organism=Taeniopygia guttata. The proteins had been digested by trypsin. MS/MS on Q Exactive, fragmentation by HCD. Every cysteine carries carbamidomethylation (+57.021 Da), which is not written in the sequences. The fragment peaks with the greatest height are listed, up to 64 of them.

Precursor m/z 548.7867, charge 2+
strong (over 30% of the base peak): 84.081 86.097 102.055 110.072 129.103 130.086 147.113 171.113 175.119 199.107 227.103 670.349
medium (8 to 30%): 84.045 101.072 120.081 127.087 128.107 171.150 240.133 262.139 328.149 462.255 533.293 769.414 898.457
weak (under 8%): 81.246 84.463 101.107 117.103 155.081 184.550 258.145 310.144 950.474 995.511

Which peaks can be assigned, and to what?
y1 +K (147.113), y2 +D (262.139), y4 +SL (462.255), y5 +A (533.293), y6 +H (670.349), y7 +V (769.414), y8 +E (898.457), y9 +P (995.511), b2 +TP (199.107), b3 +E (328.149), y1-H2O (129.103), y1-NH3 (130.086), y5-H2O++ (258.145), b3-H2O (310.144), a2 (171.113), int. PE (227.103), imm(E-H2O) (84.045), imm(K-NH3) (84.081), imm(L/I) (86.097), imm(K) (101.107), imm(E) (102.055), imm(H) (110.072)

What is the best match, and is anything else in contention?
TPEVHASLDK
Estimated confidence: firm

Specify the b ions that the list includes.
b2 and b3.

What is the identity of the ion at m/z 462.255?
Peak m/z 462.255 -> y4: the last 4 residues (SLDK), charge 1+.

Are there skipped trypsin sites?
Zero.